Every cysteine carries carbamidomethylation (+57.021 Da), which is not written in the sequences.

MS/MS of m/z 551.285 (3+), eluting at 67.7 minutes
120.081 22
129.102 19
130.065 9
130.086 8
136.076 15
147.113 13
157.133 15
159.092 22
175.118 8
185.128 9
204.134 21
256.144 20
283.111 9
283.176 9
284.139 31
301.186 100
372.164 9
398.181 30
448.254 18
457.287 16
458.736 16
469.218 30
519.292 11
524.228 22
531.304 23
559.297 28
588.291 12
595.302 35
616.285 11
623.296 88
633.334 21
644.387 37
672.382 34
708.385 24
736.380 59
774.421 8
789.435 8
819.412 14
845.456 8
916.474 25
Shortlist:
  RM[+15.9949]YGVLPWNAFPGK (very strong, 99%)
Chemical formula: C78H114N20O18S
Calculated monoisotopic mass: 1650.8341 Da
Protein match: Myelin proteolipid protein (PLP1, P60201)
Position in protein: 205-218
Neutral mass: 1650.833 Da
Fragment matches: [(120.081, "imm(F)"), (129.102, "y1-H2O"), (130.086, "y1-NH3"), (136.076, "imm(Y)"), (147.113, "y1"), (159.092, "imm(W)"), (204.134, "y2"), (256.144, "internal-PW-CO"), (283.176, "y3-H2O"), (284.139, "internal-PW"), (301.186, "y3"), (372.164, "internal-WNA"), (398.181, "internal-PWN"), (448.254, "y4"), (458.736, "y8(2+)"), (469.218, "internal-PWNA"), (519.292, "y5"), (524.228, "b4"), (559.297, "b5-CH4SO"), (595.302, "a5"), (616.285, "internal-PWNAF"), (623.296, "b5"), (633.334, "y6"), (672.382, "b6-CH4SO"), (708.385, "a6"), (736.380, "b6"), (819.412, "y7"), (916.474, "y8")]

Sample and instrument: Sample organism: Homo sapiens. For these spectra the fragmentation method was HCD.